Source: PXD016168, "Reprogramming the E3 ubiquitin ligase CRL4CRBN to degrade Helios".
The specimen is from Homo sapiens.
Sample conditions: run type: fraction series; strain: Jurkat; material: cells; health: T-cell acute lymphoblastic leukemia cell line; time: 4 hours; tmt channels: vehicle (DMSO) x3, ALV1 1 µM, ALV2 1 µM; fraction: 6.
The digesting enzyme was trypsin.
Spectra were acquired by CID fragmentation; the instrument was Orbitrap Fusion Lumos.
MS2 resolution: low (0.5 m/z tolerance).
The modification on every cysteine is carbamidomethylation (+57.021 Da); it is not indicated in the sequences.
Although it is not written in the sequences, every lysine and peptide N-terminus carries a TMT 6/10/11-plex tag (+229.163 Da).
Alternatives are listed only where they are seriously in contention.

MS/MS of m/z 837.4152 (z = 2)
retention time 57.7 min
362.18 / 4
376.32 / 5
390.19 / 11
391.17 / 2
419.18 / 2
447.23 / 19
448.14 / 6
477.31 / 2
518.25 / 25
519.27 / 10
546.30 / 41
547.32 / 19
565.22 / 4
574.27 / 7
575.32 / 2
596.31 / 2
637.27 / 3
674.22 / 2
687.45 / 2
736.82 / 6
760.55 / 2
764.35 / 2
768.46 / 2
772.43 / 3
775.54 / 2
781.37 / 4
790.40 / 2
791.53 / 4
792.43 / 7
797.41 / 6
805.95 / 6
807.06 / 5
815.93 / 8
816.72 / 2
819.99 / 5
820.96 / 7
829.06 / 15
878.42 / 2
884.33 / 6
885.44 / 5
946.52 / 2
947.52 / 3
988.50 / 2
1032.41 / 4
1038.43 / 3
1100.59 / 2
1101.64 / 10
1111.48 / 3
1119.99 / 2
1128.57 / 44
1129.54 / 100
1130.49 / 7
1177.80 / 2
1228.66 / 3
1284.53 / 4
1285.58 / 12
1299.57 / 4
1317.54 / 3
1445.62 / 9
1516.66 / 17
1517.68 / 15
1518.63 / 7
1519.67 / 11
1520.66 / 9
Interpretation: CGVPFSCCTK
Probability: 0.99
Mods: only the fixed ones
Calculated mass: 1672.8141 Da
Share of listed intensity explained: 37%
Bonds covered: 8 of 9
Protein match: Tetraspanin-5 (TSPAN5, P62079)
Protein positions: 180-189
Protein's organism: Homo sapiens
Measured neutral mass: 1672.816 Da
Peak identities:
362.18 / 4 a1
376.32 / 5 y1
390.19 / 11 b1
391.17 / 2 b1 iso1
419.18 / 2 a2
447.23 / 19 b2
448.14 / 6 b2 iso1
477.31 / 2 y2
518.25 / 25 a3
519.27 / 10 ?
546.30 / 41 b3
547.32 / 19 b3 iso1
565.22 / 4 ?
574.27 / 7 ?
575.32 / 2 ?
596.31 / 2 ?
637.27 / 3 y3
674.22 / 2 ?
687.45 / 2 ?
736.82 / 6 ?
760.55 / 2 ?
764.35 / 2 ?
768.46 / 2 ?
772.43 / 3 b5-H2O
775.54 / 2 ?
781.37 / 4 ?
790.40 / 2 b5
791.53 / 4 ?
792.43 / 7 ?
797.41 / 6 y4
805.95 / 6 ?
807.06 / 5 ?
815.93 / 8 ?
816.72 / 2 ?
819.99 / 5 ?
820.96 / 7 ?
829.06 / 15 ?
878.42 / 2 ?
884.33 / 6 y5
885.44 / 5 ?
946.52 / 2 ?
947.52 / 3 ?
988.50 / 2 ?
1032.41 / 4 ?
1038.43 / 3 ?
1100.59 / 2 ?
1101.64 / 10 ?
1111.48 / 3 y7-NH3
1119.99 / 2 ?
1128.57 / 44 y7
1129.54 / 100 ?
1130.49 / 7 ?
1177.80 / 2 ?
1228.66 / 3 ?
1284.53 / 4 ?
1285.58 / 12 ?
1299.57 / 4 ?
1317.54 / 3 ?
1445.62 / 9 ?
1516.66 / 17 ?
1517.68 / 15 ?
1518.63 / 7 ?
1519.67 / 11 ?
1520.66 / 9 ?